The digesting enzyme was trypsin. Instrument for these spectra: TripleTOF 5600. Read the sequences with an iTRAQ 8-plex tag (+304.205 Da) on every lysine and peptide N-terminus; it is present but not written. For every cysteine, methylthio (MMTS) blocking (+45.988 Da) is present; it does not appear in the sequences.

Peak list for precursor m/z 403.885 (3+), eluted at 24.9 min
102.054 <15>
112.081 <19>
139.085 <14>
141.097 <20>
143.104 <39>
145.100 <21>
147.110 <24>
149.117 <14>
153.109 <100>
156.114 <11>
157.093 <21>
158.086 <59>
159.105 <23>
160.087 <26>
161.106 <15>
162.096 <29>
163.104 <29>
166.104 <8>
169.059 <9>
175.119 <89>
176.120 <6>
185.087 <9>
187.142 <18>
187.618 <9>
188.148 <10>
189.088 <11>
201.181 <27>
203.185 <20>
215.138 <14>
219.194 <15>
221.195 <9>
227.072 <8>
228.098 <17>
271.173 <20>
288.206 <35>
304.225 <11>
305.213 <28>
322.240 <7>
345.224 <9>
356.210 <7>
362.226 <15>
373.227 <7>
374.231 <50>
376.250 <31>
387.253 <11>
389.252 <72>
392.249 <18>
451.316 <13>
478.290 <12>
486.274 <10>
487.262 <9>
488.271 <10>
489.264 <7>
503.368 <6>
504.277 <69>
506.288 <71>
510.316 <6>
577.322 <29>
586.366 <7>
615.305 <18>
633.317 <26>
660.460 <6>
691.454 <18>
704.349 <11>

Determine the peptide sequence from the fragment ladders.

From precursor m/z 403.885 and charge 3+, the neutral mass comes to 1208.633 Da.

y ions, from the C-terminus, starting at water plus a proton (19.018):
y1 175.119: +156.101 = R
y2 288.206: +113.087 = L/I
y3 389.252: +101.046 = T
y4 504.277: +115.025 = D
y5 633.317: +129.040 = E
y6 704.349: +71.032 = A
From the last y ion to the whole peptide (MH+): 505.29 = a gap (could be N + S, after taking off the terminal +304.21, in either order)

The b series is read from the N-terminus and starts from a proton (1.007):
b1 392.249: +391.242 = S with the terminal +304.21
b2 506.288: +114.039 = N
b3 577.322: +71.034 = A

The matched peptide is SNAEDTLR, calculated mass 1208.630 Da. The steps do not tell L from I, so the letters chosen there are not shown by the ladders.

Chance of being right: 0.99
Peak identities:
175.119	y1
288.206	y2
389.252	y3
504.277	y4
633.317	y5
704.349	y6
392.249	b1
506.288	b2
577.322	b3
271.173	y2-NH3
486.274	y4-H2O
615.305	y5-H2O
488.271	b2-H2O
489.264	b2-NH3
478.290	a2
102.054	imm(E)
305.213	whole tag
176.120	y1 isotope